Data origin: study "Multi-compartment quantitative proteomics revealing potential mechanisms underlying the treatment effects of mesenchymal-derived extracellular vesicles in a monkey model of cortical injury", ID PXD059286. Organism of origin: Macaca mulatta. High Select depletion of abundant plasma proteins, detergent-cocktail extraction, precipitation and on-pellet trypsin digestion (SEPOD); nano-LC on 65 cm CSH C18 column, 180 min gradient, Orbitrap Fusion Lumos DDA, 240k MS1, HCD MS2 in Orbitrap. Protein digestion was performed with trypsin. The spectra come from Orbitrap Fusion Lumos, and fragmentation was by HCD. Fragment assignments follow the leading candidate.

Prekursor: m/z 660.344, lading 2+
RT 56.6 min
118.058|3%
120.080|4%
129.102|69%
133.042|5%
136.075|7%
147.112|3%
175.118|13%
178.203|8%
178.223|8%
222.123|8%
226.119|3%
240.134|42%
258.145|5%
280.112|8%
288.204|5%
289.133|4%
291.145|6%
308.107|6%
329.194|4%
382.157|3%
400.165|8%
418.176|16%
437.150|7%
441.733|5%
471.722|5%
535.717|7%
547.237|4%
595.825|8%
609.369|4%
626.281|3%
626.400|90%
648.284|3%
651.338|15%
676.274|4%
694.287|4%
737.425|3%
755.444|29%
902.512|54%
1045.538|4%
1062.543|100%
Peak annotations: 120.08 [immonium F], 133.04 [immonium C(cam)], 175.12 [y1], 226.12 [int PQ], 240.13 [b2-H2O], 258.15 [b2], 280.11 [int C(cam)F-CO], 288.20 [y2], 289.13 [int KC(cam)], 308.11 [int C(cam)F], 400.17 [b3-H2O], 418.18 [b3], 437.15 [int C(cam)FE], 547.24 [b4-H2O], 595.83 [y9^2], 609.37 [y5-NH3], 626.40 [y5], 651.34 [precursor-H2O^2], 676.27 [b5-H2O], 694.29 [b5], 737.43 [y6-H2O], 755.44 [y6], 902.51 [y7], 1062.54 [y8]
Possible identities:
  EKC(cam)FEPQLLR | secure
PTMs: carbamidomethylation on C3 | Formula: C58H94N16O17S | Theoretical neutral mass: 1318.6704 Da | Backbone bonds with an ion: 7 of 9